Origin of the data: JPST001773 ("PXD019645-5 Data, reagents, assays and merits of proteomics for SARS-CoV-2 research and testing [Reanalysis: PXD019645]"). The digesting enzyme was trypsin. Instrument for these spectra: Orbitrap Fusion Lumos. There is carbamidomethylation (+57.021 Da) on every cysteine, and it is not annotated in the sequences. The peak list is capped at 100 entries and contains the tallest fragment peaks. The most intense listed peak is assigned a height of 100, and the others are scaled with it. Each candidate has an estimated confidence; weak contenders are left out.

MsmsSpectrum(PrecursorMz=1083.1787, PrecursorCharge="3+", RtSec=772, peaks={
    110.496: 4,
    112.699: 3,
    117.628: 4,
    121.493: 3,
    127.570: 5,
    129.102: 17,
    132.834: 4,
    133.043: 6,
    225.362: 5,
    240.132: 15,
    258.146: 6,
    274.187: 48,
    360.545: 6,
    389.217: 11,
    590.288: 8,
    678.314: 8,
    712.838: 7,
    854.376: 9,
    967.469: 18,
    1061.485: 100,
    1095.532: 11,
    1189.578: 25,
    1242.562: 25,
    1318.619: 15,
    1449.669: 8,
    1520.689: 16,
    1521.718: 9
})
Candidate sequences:
  DVM(+15.99)QNHLLQM(+15.99)LCLVAMEKPASTNSDDVR 0.90
PTMs: oxidation on M3 and oxidation on M10 | Formula: C133H223N39O47S4 | Calculated mass: 3246.5141 Da | Mass error: +0.0 ppm | Bond coverage: 12 of 27 | Residues the ladder does not order: D1-L7, C12-V14, P19-D25, V27-R28
Fragment annotation: 274.187 y(2), 389.217 y(3), 1061.485 y(10), 1189.578 y(11), 1318.619 y(12), 1449.669 y(13), 1520.689 y(14), 854.376 b(7), 967.469 b(8), 1095.532 b(9), 1242.562 b(10), 678.314 b(11)++, 240.132 int EK-H2O, 258.146 int EK, 133.043 immonium C(cam)